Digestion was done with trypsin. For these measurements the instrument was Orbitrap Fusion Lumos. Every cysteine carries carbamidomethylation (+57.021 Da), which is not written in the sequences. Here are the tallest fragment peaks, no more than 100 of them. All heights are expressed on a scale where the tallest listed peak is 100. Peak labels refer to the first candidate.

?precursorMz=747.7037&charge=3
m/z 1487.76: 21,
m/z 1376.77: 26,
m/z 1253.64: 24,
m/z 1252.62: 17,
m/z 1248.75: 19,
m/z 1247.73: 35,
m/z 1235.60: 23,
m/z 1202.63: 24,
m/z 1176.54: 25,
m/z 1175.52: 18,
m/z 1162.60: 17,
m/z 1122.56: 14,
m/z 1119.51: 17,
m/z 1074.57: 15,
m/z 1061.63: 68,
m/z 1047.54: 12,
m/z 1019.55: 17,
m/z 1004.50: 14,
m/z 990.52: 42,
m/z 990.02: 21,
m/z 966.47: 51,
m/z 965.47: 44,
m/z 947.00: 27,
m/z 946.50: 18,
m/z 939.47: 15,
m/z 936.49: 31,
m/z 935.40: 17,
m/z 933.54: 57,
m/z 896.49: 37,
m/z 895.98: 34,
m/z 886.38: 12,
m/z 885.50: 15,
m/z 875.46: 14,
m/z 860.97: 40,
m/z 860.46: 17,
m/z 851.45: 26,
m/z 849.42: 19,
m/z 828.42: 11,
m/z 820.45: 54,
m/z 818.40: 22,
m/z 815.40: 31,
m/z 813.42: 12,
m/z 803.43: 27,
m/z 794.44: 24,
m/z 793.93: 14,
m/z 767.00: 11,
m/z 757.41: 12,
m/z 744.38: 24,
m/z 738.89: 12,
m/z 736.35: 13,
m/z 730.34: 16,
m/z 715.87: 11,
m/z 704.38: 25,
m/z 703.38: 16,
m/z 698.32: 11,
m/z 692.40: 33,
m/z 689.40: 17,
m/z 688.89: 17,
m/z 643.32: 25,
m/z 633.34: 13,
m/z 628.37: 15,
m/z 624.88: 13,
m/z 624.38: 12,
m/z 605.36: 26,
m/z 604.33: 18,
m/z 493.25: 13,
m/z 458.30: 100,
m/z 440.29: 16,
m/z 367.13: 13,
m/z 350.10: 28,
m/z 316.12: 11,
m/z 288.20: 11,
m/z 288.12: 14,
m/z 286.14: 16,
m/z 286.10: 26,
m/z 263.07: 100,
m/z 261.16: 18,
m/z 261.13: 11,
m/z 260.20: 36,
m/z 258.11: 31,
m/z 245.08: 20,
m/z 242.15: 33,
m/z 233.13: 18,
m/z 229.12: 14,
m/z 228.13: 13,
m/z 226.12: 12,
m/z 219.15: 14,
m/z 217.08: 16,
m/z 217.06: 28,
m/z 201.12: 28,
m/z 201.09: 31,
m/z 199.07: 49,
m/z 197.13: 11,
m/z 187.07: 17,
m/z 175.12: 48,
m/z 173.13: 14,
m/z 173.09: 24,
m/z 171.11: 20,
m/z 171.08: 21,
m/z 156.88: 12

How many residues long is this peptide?
The peptide has 20 residues.

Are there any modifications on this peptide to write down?
Yes. To report: oxidation on M1 and deamidation on N6.

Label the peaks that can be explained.
* 260.20 = y2 +LK
* 458.30 = y4 +PT
* 605.36 = y5 +F
* 692.40 = y6 +S
* 820.45 = y7 +Q
* 933.54 = y8 +I
* 1061.63 = y9 +K
* 1247.73 = y11 +SV
* 624.38 = y11^2
* 1376.77 = y12 +E
* 688.89 = y12^2
* 860.46 = y15^2 +N[Deamidated]EV
* 895.98 = y16^2 +A
* 946.50 = y17^2 +T
* 990.02 = y18^2 +S
* 1047.54 = y19^2 +D
* 263.07 = b2 +M[Oxidation]D
* 350.10 = b3 +S
* 440.29 = y4-H2O
* 803.43 = y7-NH3
* 793.93 = y14-H2O^2
* 794.44 = y14-NH3^2
* 851.45 = y15-H2O^2
* 199.07 = b2-CH4SO
* 286.10 = b3-CH4SO
* 288.12 = internal-TAN[Deamidated]
* 624.88 = y11^2 M+1
* 947.00 = y17^2 M+1
* 990.52 = y18^2 M+1

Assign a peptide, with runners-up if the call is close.
M[Oxidation]DSTAN[Deamidated]EVESVKIQSFPTLK [98%]

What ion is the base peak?
Ion: b2. m/z: 263.07. Corresponds to the first 2 residues (MD), charge 1+.

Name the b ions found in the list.
b2 and b3.

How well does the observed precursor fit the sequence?
Error +0.5 ppm vs. calculated m/z 747.7034.

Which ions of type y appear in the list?
y2, y4, y5, y6, y7, y8, y9, y11, y12, y15, y16, y17, y18 and y19.